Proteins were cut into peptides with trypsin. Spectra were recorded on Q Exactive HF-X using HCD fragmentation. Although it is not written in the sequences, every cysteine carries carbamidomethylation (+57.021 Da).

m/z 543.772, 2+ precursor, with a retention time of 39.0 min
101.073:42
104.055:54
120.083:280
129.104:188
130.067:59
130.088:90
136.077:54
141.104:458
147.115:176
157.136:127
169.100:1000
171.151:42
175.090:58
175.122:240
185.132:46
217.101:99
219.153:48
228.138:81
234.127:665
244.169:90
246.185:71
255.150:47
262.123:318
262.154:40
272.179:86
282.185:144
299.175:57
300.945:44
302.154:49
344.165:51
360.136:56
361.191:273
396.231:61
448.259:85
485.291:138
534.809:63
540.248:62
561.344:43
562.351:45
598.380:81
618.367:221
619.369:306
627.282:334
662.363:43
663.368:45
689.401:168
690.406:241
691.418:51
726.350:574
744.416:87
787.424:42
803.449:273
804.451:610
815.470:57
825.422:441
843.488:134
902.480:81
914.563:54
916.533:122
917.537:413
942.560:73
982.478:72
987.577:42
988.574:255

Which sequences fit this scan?
NFVVSSYDR - near certain, 99%

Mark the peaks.
y1	175.12
y4	540.25
y5	627.28
y6	726.35
y7	825.42
b2	262.12
b3	361.19
b3-NH3	344.17
a2	234.13
Imm-F	120.08
Imm-Y	136.08